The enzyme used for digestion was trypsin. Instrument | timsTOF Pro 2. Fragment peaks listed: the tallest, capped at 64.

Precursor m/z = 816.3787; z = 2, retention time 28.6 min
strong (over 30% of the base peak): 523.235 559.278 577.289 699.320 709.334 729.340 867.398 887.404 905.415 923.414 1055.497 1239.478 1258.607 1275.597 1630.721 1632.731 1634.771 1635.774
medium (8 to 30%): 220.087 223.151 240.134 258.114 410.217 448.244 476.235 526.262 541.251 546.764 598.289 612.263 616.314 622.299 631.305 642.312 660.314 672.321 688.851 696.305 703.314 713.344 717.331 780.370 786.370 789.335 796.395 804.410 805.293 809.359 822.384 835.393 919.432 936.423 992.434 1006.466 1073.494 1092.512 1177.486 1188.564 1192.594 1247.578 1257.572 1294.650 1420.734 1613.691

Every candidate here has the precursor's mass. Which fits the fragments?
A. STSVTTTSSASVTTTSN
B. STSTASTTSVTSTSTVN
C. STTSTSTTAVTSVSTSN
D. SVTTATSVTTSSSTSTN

Selected: A, STSVTTTSSASVTTTSN. Series b and y, matched ions: 10 for A, 2 for B, 0 for C and 0 for D.

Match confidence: confident, 99%
Assignments: {"523.24": "y(5)", "622.30": "y(6)", "709.33": "y(7)", "780.37": "y(8)", "867.40": "y(9)", "1055.50": "y(11)", "1257.57": "y(13)", "476.24": "b(5)", "577.29": "b(6)", "923.41": "b(10)", "936.42": "y(10)-H2O", "559.28": "b(6)-H2O", "660.31": "b(7)-H2O", "905.42": "b(10)-H2O", "992.43": "b(11)-H2O"}